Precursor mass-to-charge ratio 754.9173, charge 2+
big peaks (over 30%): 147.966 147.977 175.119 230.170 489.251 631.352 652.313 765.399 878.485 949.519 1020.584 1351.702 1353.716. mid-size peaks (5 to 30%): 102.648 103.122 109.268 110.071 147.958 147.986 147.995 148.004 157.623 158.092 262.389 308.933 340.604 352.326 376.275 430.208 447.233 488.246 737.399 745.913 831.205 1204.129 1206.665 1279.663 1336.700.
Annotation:
175.12 y1
447.23 y4
631.35 y6
1020.58 y9
489.25 b3
652.31 b4
765.40 b5
878.49 b6
949.52 b7
1206.67 b10
158.09 y1-NH3
430.21 y4-NH3
737.40 a5
745.91 precursor-H2O^2+
230.17 cleaved tag
Best hit: (tmt)-GSDYLIALGSQR, 99%
Mods: a TMT 6/10/11-plex tag on the N-terminus; Chemical formula: C63[13C]4H110N17[15N]O21; Calculated monoisotopic mass: 1507.8197 Da; Precursor mass error: +0.2 ppm; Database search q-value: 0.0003; Precursor neutral mass: 1507.820 Da

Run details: Species of origin: Canis lupus familiaris. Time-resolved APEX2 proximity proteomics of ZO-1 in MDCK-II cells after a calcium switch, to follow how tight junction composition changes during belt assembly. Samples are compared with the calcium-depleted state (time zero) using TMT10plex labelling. Proteins were proteolysed with trypsin. Data were collected on Orbitrap Fusion Lumos.